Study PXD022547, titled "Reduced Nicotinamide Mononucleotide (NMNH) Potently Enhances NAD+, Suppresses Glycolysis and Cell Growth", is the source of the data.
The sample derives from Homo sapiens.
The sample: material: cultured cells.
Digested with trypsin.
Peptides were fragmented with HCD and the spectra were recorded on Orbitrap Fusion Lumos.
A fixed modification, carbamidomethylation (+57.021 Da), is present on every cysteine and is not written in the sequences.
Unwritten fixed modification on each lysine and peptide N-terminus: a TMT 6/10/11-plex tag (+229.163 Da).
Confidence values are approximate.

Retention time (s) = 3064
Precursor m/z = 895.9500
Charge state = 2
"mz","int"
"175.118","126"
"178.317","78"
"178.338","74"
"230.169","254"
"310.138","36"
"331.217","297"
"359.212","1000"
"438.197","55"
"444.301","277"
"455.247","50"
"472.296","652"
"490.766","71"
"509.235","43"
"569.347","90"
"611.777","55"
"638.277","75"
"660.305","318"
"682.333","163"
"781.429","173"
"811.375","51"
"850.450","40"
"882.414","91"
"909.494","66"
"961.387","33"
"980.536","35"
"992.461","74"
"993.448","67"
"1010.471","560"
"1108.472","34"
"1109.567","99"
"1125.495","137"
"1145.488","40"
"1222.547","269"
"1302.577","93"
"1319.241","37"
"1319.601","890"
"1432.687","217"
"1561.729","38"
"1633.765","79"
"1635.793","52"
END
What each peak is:
| m/z | ion |
|---|---|
| 175.118 | y1 +R |
| 682.333 | y5 |
| 811.375 | y6 +E |
| 882.414 | y7 +A |
| 1010.471 | y8 +Q |
| 1125.495 | y9 +D |
| 1222.547 | y10 +P |
| 611.777 | y10^2 |
| 1319.601 | y11 +P |
| 660.305 | y11^2 |
| 359.212 | b1 +E |
| 472.296 | b2 +L |
| 569.347 | b3 +P |
| 781.429 | b5 +PD |
| 909.494 | b6 +Q |
| 980.536 | b7 +A |
| 1109.567 | b8 +E |
| 992.461 | y8-H2O |
| 993.448 | y8-NH3 |
| 1108.472 | y9-NH3 |
| 1302.577 | y11-NH3 |
| 331.217 | a1 |
| 444.301 | a2 |
| 310.138 | internal PPD |
| 438.197 | internal PPDQ |
| 509.235 | internal PPDQA |
| 638.277 | internal PPDQAE |
| 230.169 | cleaved tag |
Candidate: ELPPDQAEYCIAR 0.99
Formula: C75[13C]4H124N19[15N]O25S
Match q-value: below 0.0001
Precursor neutral mass: 1789.885 Da
Order not fixed by the main ion series: Y9-A12